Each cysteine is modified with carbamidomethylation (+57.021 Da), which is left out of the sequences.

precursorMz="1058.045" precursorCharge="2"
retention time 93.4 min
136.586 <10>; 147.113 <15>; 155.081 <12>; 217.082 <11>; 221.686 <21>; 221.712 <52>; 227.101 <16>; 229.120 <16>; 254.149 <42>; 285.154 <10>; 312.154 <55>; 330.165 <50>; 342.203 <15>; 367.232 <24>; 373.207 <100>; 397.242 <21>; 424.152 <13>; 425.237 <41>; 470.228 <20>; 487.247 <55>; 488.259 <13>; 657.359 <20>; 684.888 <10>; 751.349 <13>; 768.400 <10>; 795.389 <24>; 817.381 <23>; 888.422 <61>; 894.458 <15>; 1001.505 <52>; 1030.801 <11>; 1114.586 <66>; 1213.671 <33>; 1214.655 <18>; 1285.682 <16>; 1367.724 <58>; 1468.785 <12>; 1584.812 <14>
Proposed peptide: [Acetyl]-QSILDMTAVLLACGINPEK
Certainty: high
Chemical formula: C91H155N23O30S2
Calculated monoisotopic mass: 2114.0752 Da
Intensity explained: 53%
Protein match: Tryptophan--tRNA ligase, mitochondrial (WARS2, Q9UGM6)
Position in protein: 90-108
Measured neutral mass: 2114.075 Da
Residues the ladder does not order: Q1-A8, G14-I15, P17-E18
Ions assigned: 373.207: y3 | 1114.586: b10 | 888.422: y8 | 1367.724: y13-H2O | 487.247: y4 | 1001.505: b9 | 1213.671: y11 | 817.381: y7 | 470.228: y4-NH3 | 657.359: y6 | 227.101: int(PE) | 229.120: int(LD) | 147.113: y1 | 342.203: int(ILD) | 285.154: int(GIN)

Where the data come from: The specimen is from Homo sapiens. Experimental condition: material: liver tissue; method: LC-MS/MS, Q Exactive HF. Enzyme used for proteolysis: trypsin. Fragmentation method: HCD.